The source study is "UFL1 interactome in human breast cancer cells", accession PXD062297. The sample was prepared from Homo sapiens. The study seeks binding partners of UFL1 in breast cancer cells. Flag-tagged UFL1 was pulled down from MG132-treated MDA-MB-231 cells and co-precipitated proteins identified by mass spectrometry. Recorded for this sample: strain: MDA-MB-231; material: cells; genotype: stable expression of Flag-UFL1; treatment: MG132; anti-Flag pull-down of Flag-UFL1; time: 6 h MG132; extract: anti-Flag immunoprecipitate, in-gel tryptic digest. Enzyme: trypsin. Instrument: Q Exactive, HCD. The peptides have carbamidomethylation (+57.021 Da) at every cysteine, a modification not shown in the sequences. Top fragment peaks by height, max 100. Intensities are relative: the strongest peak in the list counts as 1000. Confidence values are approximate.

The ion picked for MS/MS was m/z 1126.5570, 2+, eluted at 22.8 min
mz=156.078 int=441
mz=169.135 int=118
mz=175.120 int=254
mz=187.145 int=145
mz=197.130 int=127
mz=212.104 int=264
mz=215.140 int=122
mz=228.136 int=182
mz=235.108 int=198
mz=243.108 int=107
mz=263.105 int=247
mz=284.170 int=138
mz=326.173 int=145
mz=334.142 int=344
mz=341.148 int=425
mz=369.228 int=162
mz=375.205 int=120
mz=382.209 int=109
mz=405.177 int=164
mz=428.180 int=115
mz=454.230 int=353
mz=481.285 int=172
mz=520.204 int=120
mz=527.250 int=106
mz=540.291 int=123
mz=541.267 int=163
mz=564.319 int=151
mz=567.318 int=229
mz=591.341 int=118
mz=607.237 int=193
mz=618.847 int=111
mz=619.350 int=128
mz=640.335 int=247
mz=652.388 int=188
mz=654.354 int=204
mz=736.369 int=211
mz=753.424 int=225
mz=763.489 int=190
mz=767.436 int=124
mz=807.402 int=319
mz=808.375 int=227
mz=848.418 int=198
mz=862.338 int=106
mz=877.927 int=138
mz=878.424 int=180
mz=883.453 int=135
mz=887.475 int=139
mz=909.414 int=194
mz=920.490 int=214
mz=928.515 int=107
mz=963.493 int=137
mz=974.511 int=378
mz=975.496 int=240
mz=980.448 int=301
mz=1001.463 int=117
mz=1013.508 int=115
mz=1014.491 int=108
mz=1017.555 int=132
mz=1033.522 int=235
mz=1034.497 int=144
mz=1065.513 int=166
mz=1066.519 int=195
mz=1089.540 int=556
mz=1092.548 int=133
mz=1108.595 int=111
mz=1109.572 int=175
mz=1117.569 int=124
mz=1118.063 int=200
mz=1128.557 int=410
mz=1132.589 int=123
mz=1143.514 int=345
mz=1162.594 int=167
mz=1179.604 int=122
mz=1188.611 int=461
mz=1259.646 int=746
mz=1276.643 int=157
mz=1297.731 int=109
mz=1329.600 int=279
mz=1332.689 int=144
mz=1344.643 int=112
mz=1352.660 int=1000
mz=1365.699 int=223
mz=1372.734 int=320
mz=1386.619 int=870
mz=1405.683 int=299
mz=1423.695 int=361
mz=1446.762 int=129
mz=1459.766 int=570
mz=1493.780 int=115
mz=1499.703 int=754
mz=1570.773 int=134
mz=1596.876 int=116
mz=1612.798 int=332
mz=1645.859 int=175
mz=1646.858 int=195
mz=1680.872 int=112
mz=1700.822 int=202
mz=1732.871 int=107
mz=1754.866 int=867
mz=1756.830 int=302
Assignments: 1386.619 -> y12+, 1499.703 -> y13+, 156.078 -> y1+, 341.148 -> PNE internal, 454.230 -> PNEL internal, 1143.514 -> y10+, 1612.798 -> y14+, 980.448 -> y9+, 1329.600 -> y11+, 640.335 -> b6+, 975.496 -> b18-H2O++, 1033.522 -> y18++, 567.318 -> PNELI internal, 808.375 -> y7+, 753.424 -> b7+, 1118.063 -> parent-NH3++, 909.414 -> y8+, 1117.569 -> parent-H2O++, 428.180 -> SPNE internal, 527.250 -> b5+
Leading candidate: VSPNELILGWYATGHDITEH - 99%
Mods: none; Calculated monoisotopic mass: 2251.0909 Da; Error: +3.8 ppm; Intensity explained: 27%; Bonds covered: 11 of 19; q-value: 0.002; Source protein: Eukaryotic translation initiation factor 3 subunit F (EIF3F, O00303); Position in protein: 163-182; Species: Homo sapiens; Specificity: one end was not made by the enzyme; Residues the ladder does not order: V1-S2, P3-E5, G14-E19